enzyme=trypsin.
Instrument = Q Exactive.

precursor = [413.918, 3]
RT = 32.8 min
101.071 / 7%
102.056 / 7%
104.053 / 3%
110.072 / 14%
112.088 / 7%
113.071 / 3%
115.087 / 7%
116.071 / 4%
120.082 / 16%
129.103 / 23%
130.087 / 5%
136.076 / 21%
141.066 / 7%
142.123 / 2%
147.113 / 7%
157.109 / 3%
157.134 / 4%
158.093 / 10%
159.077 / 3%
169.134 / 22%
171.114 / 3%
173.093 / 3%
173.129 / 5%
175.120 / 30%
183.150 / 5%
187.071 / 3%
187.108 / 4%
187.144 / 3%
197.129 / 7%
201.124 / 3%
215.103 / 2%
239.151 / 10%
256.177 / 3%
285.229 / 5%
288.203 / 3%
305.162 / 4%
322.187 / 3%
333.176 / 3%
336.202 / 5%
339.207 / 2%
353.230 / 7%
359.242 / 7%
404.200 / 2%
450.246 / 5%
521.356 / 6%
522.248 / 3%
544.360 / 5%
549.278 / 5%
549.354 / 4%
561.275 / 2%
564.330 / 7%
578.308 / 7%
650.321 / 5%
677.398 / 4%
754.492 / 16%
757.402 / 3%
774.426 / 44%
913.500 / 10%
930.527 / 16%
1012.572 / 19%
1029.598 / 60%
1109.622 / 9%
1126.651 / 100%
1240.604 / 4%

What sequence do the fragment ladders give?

The precursor sits at m/z 413.918 with charge 3+, so the neutral mass is 1238.732 Da.

The y-ion series, read from the C-terminus, with a start of 19.018 (water plus a proton):
y1 175.120: +156.102 = R
y2 322.187: +147.067 = F
y3 450.246: +128.059 = Q
y4 578.308: +128.062 = Q
y6 774.426: +196.118 = a gap that may be P + V (this step gives no order)
y7 930.527: +156.101 = R
y8 1029.598: +99.071 = V
y9 1126.651: +97.053 = P
Step from the last y ion to MH+: 113.09 = L/I

Putting the steps together: LPVR<gap 196.118>QQFR. This is not a full sequence. L stands for leucine or isoleucine, which have the same mass.

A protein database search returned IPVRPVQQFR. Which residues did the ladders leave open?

196.118 = PV (calculated 196.121)
Its calculated mass is 1238.725 Da, and the precursor gives 1238.732.

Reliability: probable
Peak annotations: 175.12 = y(1), 322.19 = y(2), 450.25 = y(3), 578.31 = y(4), 774.43 = y(6), 930.53 = y(7), 1029.60 = y(8), 1126.65 = y(9), 157.11 = y(1)-H2O, 158.09 = y(1)-NH3, 305.16 = y(2)-NH3, 561.28 = y(4)-NH3, 757.40 = y(6)-NH3, 913.50 = y(7)-NH3, 1012.57 = y(8)-NH3, 1109.62 = y(9)-NH3, 183.15 = a(2), 169.13 = internal PV-CO, 197.13 = internal PV, 256.18 = internal VR, 353.23 = internal PVR, 549.35 = internal PVRPV, 101.07 = imm. Q, 112.09 = imm. R-NH3, 120.08 = imm. F